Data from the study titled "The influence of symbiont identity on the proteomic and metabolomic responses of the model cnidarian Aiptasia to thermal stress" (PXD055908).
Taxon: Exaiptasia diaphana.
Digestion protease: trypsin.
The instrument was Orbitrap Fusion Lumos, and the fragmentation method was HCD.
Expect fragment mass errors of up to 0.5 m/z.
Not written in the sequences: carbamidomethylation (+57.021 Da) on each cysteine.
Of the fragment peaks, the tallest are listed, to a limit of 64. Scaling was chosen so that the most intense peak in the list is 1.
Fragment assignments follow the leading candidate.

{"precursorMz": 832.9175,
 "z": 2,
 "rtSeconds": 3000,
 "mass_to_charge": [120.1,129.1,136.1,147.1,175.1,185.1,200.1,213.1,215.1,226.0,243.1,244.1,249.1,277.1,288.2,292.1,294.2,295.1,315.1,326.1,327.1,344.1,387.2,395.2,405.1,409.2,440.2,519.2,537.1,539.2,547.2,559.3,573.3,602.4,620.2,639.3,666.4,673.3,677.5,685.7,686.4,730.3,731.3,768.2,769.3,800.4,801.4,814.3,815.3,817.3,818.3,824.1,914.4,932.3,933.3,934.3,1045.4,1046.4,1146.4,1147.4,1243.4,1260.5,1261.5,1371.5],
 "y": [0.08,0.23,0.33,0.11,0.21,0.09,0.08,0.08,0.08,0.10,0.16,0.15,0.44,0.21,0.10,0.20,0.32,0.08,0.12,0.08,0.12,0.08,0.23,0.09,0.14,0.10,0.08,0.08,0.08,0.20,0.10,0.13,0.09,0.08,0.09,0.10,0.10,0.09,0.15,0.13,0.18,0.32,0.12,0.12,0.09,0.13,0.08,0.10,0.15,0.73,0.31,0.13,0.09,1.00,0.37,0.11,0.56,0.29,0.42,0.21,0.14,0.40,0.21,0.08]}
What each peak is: y1 +R = 175.1; y2 +I = 288.2; y3 +V = 387.2; y5 +GD = 559.3; y6 +N = 673.3; y7 +G = 730.3; y8 +S = 817.3; y8^2+ = 409.2; y9 +D = 932.3; y10 +L = 1045.4; y11 +T = 1146.4; y12 +N = 1260.5; b2 +LY = 277.1; b3 +Q = 405.1; b4 +N = 519.2; b5 +T = 620.2; y13-NH3 = 1371.5; a2 = 249.1; immonium Y = 136.1; y7 M+1 = 731.3; y8 M+1 = 818.3; y9 M+1 = 933.3; y10 M+1 = 1046.4; y11 M+1 = 1147.4
Candidate peptides:
1) LYQNTLDSGNGDVIR	near certain, 99%
Mods: none; Elemental formula: C70H113N21O26; Mass error: +2.3 ppm; Share of listed intensity explained: 59%; Cleavages seen: 12 of 14; Protein: Uncharacterized protein (A0A913X9N1); Measured neutral mass: 1663.820 Da; Residues whose order the peaks leave open: L1-Y2, G11-D12